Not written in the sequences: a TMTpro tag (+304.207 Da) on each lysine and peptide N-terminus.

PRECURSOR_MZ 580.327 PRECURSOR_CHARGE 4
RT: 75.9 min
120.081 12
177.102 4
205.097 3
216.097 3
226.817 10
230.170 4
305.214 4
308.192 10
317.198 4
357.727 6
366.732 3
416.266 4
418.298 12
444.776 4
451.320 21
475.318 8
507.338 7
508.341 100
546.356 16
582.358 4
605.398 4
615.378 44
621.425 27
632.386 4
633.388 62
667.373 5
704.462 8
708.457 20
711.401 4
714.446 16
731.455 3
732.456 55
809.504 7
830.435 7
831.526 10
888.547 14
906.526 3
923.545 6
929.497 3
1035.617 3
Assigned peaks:
- 120.081: imm. F
- 177.102: internal GF-CO
- 205.097: internal GF
- 216.097: internal NT
- 305.214: whole tag
- 418.298: b1
- 451.320: y1
- 475.318: b2
- 508.341: y2
- 546.356: b3
- 615.378: b4-H2O
- 621.425: y3
- 633.388: b4
- 704.462: a5
- 708.457: y4
- 714.446: b5-H2O
- 732.456: b5
- 809.504: y5
- 831.526: b6
- 888.547: b7
- 906.526: y6-NH3
- 923.545: y6
- 1035.617: b8
Likeliest peptide: LGASVVGFSDSANTSLGK (99%)
Modified residues: only the fixed ones | Chemical formula: C89[13C]14H170N22[15N]4O33 | Bond coverage: 14 of 17 | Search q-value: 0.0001 | Order not fixed by the main ion series: S9-A12

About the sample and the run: Protease used: trypsin. Which instrument? Orbitrap Fusion Lumos.